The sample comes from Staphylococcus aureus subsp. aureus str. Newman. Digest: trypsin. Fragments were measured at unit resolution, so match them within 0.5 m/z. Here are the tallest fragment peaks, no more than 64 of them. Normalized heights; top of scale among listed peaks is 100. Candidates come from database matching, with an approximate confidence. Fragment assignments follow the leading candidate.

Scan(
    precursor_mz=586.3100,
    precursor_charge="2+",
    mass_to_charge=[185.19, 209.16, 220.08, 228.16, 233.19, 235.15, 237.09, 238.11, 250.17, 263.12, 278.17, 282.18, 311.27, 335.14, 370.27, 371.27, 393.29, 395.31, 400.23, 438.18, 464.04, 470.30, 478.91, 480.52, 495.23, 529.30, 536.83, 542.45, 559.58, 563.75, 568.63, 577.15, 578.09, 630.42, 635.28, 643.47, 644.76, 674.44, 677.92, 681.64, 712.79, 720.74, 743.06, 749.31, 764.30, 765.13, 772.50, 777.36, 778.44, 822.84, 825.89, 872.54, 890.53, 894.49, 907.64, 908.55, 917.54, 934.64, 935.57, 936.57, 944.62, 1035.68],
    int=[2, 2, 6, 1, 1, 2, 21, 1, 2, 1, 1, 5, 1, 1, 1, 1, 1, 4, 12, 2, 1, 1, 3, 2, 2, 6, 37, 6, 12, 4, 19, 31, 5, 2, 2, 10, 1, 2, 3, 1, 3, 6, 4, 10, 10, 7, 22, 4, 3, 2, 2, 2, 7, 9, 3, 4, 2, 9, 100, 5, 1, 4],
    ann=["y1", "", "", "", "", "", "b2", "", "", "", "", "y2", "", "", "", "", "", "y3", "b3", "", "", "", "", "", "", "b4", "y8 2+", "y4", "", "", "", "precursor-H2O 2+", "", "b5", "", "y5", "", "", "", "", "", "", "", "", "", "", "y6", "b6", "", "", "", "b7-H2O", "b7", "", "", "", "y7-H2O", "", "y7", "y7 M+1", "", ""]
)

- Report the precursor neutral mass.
  From (m/z − 1.00728) × 2 we get 1170.605 Da.

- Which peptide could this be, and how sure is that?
  1. VHYETFIPR(+10) (99%)

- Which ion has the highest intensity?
  For m/z 935.57, the assignment is y7: the last 7 residues (YETFIPR), charge 1+.